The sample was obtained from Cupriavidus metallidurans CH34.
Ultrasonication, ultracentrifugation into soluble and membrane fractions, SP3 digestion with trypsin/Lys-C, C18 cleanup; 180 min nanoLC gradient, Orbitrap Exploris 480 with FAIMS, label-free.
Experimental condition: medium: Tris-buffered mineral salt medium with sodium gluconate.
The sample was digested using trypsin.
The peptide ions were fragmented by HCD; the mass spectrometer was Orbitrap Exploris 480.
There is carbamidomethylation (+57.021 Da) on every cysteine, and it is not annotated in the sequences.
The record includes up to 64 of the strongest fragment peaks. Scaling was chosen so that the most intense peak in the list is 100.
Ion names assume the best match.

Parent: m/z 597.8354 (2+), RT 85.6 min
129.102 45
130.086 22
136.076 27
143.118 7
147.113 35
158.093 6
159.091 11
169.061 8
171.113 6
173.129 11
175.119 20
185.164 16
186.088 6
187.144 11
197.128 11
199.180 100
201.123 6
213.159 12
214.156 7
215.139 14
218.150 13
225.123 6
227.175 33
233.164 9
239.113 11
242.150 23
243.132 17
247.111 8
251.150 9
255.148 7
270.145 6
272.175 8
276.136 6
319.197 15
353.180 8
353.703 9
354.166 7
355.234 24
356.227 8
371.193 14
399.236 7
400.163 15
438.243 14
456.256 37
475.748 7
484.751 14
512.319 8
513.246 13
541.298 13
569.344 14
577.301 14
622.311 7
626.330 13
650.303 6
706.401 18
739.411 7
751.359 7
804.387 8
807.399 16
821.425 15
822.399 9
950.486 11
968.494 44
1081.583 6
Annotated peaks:
129.102 y(1)-H2O
130.086 y(1)-NH3
147.113 y(1)
199.180 a(2)
201.123 y(2)-NH3
218.150 y(2)
227.175 b(2)
239.113 int. HT
251.150 int. HI
319.197 y(3)
353.703 y(6)^2+
400.163 int. FDH
438.243 y(4)-H2O
456.256 y(4)
475.748 y(8)-H2O^2+
484.751 y(8)^2+
513.246 int. IFDH
541.298 y(9)^2+
569.344 y(5)
626.330 b(5)
706.401 y(6)
739.411 b(6)
821.425 y(7)
950.486 y(8)-H2O
968.494 y(8)
1081.583 y(9)
First choice: IIFDHIHTAK - very high, 99%
Modifications: none
Elemental formula: C56H87N15O14
Precursor error: +0.5 ppm
Matched intensity: 57%
Bonds covered: 9 of 9
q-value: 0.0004
Source protein: Thioredoxin reductase (trxB, Q1LQK6)
Location: 79-88
Organism: Cupriavidus metallidurans